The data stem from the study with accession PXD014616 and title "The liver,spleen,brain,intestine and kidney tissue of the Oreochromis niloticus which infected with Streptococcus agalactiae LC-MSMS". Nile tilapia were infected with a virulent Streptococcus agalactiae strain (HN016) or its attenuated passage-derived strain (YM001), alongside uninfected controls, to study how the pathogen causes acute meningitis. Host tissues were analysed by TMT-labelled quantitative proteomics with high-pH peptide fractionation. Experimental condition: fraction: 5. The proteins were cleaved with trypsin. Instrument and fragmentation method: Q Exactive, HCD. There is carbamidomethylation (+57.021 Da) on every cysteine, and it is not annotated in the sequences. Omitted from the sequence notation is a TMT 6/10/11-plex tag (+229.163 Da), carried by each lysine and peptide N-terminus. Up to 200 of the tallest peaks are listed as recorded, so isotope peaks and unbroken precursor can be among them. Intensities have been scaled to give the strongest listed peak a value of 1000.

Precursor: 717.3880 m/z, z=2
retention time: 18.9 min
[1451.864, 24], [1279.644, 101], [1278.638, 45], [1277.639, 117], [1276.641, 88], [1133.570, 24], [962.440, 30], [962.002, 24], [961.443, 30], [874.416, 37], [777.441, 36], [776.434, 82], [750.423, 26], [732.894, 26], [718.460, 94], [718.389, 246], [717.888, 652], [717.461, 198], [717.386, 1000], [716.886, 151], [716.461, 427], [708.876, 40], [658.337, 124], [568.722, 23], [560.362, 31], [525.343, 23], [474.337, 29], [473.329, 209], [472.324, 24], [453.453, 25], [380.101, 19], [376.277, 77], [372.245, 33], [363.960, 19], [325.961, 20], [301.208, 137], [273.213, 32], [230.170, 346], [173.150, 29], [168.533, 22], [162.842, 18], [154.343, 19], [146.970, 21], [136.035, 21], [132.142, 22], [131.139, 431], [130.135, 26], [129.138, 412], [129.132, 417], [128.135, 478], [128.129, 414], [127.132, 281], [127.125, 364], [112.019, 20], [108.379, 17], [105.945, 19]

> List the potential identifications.
1) AAGNDSESPK, 0.99

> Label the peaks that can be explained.
127.13 is tag reporter, 127.13 is tag reporter, 128.13 is tag reporter, 128.14 is tag reporter, 129.13 is tag reporter, 129.14 is tag reporter, 130.14 is tag reporter, 131.14 is tag reporter, 132.14 is tag reporter M+1, 230.17 is whole tag, 273.21 is a1+, 301.21 is b1+, 372.25 is b2+, 376.28 is y1+, 473.33 is y2+, 474.34 is y2+ M+1, 560.36 is y3+, 658.34 is b5+, 708.88 is prec-NH3++, 717.39 is prec++, 717.89 is prec++ M+1, 718.39 is prec++ M+2, 776.43 is y5+, 777.44 is y5+ M+1, 874.42 is b7+, 961.44 is b8+, 962.44 is b8+ M+1, 1133.57 is y9+